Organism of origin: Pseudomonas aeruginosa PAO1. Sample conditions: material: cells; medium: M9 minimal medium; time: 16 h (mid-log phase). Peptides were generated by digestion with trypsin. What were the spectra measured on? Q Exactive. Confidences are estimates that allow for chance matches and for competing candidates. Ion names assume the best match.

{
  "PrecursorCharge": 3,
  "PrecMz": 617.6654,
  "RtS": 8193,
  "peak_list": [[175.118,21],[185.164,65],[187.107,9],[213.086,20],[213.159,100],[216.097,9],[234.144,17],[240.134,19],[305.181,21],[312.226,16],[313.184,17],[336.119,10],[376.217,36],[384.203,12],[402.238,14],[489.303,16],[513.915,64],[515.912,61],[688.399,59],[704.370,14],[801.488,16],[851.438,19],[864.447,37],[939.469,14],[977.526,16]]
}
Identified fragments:
- y2 +SK, 234.144
- y3 +A, 305.181
- y4 +A, 376.217
- y5 +L, 489.303
- y8 +AGA, 688.399
- y9 +L, 801.488
- b2 +VL, 213.159
- b3 +V, 312.226
- a2, 185.164
- int. TN, 216.097
- int. LAGA, 313.184
- int. YGD, 336.119
Putative peptide: VLVYGDTNSTLAGALAASK
Match probability: 0.90
Alternative assignments: none close
Formula: C81H135N21O28; Theoretical neutral mass: 1849.9785 Da; Share of listed intensity explained: 54%; Backbone bonds with an ion: 8 of 18; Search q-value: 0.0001; Taxon: Pseudomonas aeruginosa; Residues whose order the peaks leave open: V1-L2, Y4-T10, A12-A14, S18-K19